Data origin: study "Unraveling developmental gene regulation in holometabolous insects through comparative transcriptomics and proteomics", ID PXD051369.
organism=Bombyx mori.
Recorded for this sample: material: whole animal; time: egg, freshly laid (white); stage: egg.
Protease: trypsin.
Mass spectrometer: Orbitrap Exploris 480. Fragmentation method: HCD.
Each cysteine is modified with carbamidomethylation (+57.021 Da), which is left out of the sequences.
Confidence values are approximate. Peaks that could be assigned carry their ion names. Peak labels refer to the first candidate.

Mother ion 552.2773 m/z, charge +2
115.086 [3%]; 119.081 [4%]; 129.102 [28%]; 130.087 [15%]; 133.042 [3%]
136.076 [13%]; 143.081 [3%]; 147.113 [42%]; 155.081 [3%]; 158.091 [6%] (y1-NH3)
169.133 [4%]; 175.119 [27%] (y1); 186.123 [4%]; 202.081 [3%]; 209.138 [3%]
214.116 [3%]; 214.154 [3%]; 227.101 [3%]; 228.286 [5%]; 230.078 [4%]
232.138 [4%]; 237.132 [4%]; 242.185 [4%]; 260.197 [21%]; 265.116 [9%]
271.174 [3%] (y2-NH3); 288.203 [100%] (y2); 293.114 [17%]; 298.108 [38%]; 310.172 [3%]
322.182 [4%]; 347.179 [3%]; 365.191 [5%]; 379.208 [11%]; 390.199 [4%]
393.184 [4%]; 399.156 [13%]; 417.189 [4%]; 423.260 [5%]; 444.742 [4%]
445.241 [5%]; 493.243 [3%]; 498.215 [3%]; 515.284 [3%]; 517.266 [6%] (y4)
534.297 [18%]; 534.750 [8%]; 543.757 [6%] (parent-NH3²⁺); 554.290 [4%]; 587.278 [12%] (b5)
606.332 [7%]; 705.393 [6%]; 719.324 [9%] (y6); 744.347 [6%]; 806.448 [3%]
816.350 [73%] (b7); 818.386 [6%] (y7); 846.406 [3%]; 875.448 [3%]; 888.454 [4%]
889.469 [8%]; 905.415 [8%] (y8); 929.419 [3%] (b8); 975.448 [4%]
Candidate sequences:
1. (+42.01)-RSVSDNDIR 80%